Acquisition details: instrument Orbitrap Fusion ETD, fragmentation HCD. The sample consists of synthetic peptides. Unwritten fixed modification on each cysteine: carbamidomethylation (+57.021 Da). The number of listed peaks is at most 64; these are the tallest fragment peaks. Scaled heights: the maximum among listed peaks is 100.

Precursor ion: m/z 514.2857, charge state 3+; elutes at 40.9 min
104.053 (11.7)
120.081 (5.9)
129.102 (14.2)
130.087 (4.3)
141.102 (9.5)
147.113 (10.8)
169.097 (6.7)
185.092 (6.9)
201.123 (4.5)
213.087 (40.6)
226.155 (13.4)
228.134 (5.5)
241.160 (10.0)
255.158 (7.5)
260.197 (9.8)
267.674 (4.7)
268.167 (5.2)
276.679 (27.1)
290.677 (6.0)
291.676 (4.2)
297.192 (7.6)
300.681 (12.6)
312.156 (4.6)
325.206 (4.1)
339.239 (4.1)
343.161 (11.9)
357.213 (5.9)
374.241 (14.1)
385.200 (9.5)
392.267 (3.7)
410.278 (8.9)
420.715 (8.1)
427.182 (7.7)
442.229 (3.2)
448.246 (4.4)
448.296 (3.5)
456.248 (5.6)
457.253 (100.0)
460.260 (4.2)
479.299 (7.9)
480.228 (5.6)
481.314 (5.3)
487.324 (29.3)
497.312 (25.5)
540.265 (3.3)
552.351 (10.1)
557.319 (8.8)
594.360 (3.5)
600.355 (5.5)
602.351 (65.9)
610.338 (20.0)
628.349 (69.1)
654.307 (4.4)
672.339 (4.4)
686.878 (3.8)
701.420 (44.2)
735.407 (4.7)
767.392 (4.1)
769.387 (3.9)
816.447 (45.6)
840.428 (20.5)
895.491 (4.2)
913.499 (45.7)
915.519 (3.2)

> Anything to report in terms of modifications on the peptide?
The answer is no.

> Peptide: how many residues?
Residue count: 14.

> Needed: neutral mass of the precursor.
1539.835 Da, calculated as (m/z − 1.00728) × 3.

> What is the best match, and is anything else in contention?
APKISMPDVDLNLK
Match probability: 0.99

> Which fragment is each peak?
{"457.253": "y8^2", "628.349": "b6", "602.351": "y5", "913.499": "y8", "816.447": "y7", "701.420": "y6", "213.087": "internal PD", "487.324": "y4", "497.312": "b5", "840.428": "b8", "610.338": "b6-18", "129.102": "y1-18", "374.241": "y3", "226.155": "internal PK", "343.161": "internal DLN", "104.053": "imm M", "147.113": "y1", "260.197": "y2", "141.102": "a2", "410.278": "b4", "557.319": "internal PKISM", "420.715": "b8^2", "479.299": "b5-18", "427.182": "internal PDVD", "297.192": "b3", "185.092": "internal PD-28", "169.097": "b2", "357.213": "y3-17", "456.248": "internal DLNL", "600.355": "a6", "228.134": "internal LN", "735.407": "y13^2", "312.156": "internal PDV", "201.123": "internal IS", "654.307": "internal PDVDLN", "448.246": "y8-18^2", "130.087": "y1-17", "895.491": "y8-18", "460.260": "internal KISM", "339.239": "internal PKI", "686.878": "y12^2", "392.267": "b4-18", "540.265": "internal PDVDL", "442.229": "internal VDLN"}

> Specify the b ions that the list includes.
b2, b3, b4, b5, b6 and b8.